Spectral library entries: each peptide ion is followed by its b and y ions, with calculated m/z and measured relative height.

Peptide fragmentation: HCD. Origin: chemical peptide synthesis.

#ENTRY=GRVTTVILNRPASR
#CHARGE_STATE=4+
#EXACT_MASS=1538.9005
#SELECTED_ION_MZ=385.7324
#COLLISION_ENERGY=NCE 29
175.12/175 = y1, 207.63/4 = b4^2, 214.13/31 = b2, 215.62/4 = y4^2, 258.15/5 = b5^2,
262.15/10 = y2, 271.83/5 = y7^3, 307.68/6 = b6^2, 309.52/12 = y8^3, 313.20/20 = b3,
333.19/13 = y3, 350.70/202 = y6^2, 407.24/861 = y7^2, 414.25/45 = b4, 430.24/95 = y4,
463.78/999 = y8^2, 513.31/158 = y9^2, 515.29/229 = b5, 563.84/20 = y10^2, 614.36/145 = b6,
727.45/17 = b7

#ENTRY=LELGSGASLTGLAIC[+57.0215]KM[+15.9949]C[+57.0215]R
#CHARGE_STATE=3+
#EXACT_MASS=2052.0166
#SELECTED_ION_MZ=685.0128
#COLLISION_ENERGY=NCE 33
175.12/137 = y1, 243.13/999 = b2, 335.15/38 = y2, 477.72/50 = y7^2, 482.18/54 = y3,
562.77/41 = y9^2, 610.28/88 = y4, 613.30/176 = y10^2, 669.84/60 = y11^2, 713.35/172 = y12^2,
748.87/50 = y13^2, 770.31/189 = y5, 777.38/215 = y14^2, 820.90/142 = y15^2, 849.41/464 = y16^2,
883.39/140 = y6, 905.95/364 = y17^2, 929.49/35 = b10, 954.43/185 = y7, 970.47/70 = y18^2,
1067.52/50 = y8, 1124.54/181 = y9, 1225.58/181 = y10, 1338.67/38 = y11, 1425.70/44 = y12